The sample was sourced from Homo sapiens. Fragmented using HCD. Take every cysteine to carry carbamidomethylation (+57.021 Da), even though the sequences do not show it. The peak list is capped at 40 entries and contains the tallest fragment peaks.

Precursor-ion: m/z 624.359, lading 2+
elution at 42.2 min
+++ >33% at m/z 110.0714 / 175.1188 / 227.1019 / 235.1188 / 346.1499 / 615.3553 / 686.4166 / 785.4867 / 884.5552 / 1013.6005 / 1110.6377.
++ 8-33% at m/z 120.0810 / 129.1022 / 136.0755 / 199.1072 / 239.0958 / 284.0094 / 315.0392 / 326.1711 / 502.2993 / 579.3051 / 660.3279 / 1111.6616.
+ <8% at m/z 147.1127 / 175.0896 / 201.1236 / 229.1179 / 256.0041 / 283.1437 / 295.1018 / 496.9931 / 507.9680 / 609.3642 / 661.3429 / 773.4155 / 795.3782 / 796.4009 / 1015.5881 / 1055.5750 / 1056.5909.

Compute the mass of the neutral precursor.
The calculation (m/z − 1.00728) × 2 returns 1246.703 Da.

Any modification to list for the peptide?
No modifications to list.

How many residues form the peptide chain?
It contains 11 residues.

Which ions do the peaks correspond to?
175.1188 [y1 +R], 502.2993 [y4 +LVD], 686.4166 [y6 +AL], 785.4867 [y7 +V], 884.5552 [y8 +V], 1013.6005 [y9 +E], 235.1188 [b2 +HP], 346.1499 [b3-H2O], 615.3553 [precursor-H2O 2+], 199.1072 [internal-PE-CO], 201.1236 [internal-EV-CO], 227.1019 [internal-PE], 229.1179 [internal-EV], 326.1711 [internal-PEV], 609.3642 [internal-PEVVAL], 110.0714 [immonium H]

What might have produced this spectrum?
HPEVVALLVDR
Confidence: near certain